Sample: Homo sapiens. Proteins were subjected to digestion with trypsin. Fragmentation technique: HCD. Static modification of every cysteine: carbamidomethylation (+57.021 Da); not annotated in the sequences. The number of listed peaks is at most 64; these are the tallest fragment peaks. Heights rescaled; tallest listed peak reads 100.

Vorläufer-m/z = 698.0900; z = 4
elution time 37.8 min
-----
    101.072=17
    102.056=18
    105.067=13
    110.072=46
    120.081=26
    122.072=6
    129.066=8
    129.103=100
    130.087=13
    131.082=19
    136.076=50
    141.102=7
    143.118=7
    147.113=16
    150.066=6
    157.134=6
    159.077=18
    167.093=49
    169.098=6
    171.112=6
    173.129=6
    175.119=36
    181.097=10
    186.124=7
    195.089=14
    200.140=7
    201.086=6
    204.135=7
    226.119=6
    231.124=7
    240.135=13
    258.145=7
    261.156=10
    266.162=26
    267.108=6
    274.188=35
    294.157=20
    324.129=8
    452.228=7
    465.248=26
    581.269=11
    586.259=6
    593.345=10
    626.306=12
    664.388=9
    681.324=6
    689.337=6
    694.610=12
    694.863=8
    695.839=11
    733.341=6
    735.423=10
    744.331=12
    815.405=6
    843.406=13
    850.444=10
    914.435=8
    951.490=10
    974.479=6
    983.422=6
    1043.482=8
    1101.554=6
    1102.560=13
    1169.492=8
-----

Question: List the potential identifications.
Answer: SAVGHEYVAEVEKHSSQTDAAKGFGGK
Confidence: 99%

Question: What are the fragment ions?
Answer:
  147.113 y1
  204.135 y2
  261.156 y3
  131.082 y3²⁺
  465.248 y5
  593.345 y6
  735.423 y8
  850.444 y9
  951.490 y10
  695.839 y14²⁺
  159.077 b2
  258.145 b3
  452.228 b5
  581.269 b6
  744.331 b7
  843.406 b8
  914.435 b9
  1043.482 b10
  129.103 y1-H2O
  130.087 y1-NH3
  186.124 y2-H2O
  815.405 y16-H2O²⁺
  240.135 b3-H2O
  143.118 internal AV-CO
  167.093 internal GH-CO
  171.112 internal AV
  195.089 internal GH
  200.140 internal AK
  201.086 internal AE
  266.162 internal KH
  267.108 internal HE
  294.157 internal VGH
  324.129 internal GHE
  101.072 immonium Q
  102.056 immonium E
  110.072 immonium H
  120.081 immonium F
  136.076 immonium Y

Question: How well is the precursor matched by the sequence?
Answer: The error is -3.8 ppm, given a calculated m/z of 698.0927.